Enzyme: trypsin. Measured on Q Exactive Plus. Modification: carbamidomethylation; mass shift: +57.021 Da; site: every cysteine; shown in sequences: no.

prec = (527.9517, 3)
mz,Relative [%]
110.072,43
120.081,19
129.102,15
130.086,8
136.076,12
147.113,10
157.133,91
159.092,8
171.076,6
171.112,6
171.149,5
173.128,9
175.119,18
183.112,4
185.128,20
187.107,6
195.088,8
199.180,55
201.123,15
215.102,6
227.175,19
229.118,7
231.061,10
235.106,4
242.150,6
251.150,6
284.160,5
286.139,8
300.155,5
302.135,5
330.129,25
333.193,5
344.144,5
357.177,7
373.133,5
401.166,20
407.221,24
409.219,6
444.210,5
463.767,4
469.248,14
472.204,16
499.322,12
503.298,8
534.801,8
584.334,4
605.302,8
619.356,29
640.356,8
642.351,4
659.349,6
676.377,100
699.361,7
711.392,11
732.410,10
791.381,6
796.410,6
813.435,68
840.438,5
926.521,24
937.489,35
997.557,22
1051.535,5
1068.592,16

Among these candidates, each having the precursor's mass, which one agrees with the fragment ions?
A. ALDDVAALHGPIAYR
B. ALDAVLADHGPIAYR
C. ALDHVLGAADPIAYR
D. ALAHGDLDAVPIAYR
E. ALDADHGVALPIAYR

Selected: A, ALDDVAALHGPIAYR. Matched b and y ions per candidate: 15 for A, 9 for B, 6 for C, 5 for D and 6 for E.

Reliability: 0.99
Labelled peaks:
m/z 110.072: immonium H
m/z 136.076: immonium Y
m/z 157.133: a2
m/z 171.112: internal-VA
m/z 175.119: y1
m/z 185.128: b2
m/z 187.107: internal-DV-CO
m/z 195.088: internal-HG
m/z 201.123: internal-LD-CO
m/z 215.102: internal-DV
m/z 229.118: internal-LD
m/z 231.061: internal-DD
m/z 235.106: internal-AY
m/z 242.150: internal-VAA
m/z 251.150: internal-LH
m/z 286.139: internal-DVA
m/z 300.155: b3
m/z 330.129: internal-DDV
m/z 344.144: internal-LDD
m/z 357.177: internal-DVAA
m/z 401.166: internal-DDVA
m/z 407.221: y7++
m/z 409.219: y3
m/z 463.767: y8++
m/z 534.801: y10++
m/z 584.334: y11++
m/z 619.356: y5
m/z 659.349: y6-NH3
m/z 676.377: y6
m/z 699.361: y13++
m/z 796.410: y7-NH3
m/z 813.435: y7
m/z 926.521: y8
m/z 997.557: y9
m/z 1068.592: y10